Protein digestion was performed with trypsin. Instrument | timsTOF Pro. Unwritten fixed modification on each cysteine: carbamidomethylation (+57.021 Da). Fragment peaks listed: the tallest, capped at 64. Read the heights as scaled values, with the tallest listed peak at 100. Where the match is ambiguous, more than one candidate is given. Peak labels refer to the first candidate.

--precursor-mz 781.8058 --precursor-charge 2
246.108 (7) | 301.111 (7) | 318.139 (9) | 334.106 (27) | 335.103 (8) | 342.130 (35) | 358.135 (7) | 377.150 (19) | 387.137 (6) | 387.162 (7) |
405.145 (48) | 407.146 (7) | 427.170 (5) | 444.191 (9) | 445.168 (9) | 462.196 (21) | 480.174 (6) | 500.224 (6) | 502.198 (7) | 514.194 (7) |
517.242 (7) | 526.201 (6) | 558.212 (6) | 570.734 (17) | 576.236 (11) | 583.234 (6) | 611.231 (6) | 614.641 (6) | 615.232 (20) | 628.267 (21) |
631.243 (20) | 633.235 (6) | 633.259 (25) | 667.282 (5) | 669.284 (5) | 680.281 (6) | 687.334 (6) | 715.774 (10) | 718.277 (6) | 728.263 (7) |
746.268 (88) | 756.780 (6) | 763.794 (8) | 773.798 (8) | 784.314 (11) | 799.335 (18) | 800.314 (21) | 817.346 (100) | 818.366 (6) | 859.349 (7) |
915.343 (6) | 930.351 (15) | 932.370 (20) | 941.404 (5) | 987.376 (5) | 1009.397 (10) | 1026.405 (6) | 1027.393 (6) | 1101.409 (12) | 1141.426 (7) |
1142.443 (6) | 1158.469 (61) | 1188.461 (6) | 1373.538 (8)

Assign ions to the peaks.
m/z 318.14: y3 +QGN
m/z 462.20: y5 +SG
m/z 576.24: y6 +N
m/z 633.26: y7 +G
m/z 817.35: y9 +PS
m/z 932.37: y10 +D
m/z 1158.47: y12 +PE
m/z 334.11: b3 +MSD
m/z 405.15: b4 +A
m/z 502.20: b5 +P
m/z 631.24: b6 +E
m/z 746.27: b7 +D
m/z 930.35: b9 +PS
m/z 987.38: b10 +G
m/z 1101.41: b11 +N
m/z 1188.46: b12 +S
m/z 1373.54: b14 +GQ
m/z 301.11: y3-NH3
m/z 358.14: y4-NH3
m/z 444.19: y5-H2O
m/z 445.17: y5-NH3
m/z 799.34: y9-H2O
m/z 800.31: y9-NH3
m/z 915.34: y10-NH3
m/z 1141.43: y12-NH3
m/z 387.14: b4-H2O
m/z 728.26: b7-H2O
m/z 377.15: a4
m/z 718.28: a7
m/z 342.13: PED internal
m/z 387.16: NSGQ internal
m/z 583.23: PEDPSG internal

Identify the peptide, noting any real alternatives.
{"MSDAPEDPSGNSGQGN": "99%"}

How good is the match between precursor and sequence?
The computed m/z is 781.8048; the error is therefore +1.3 ppm.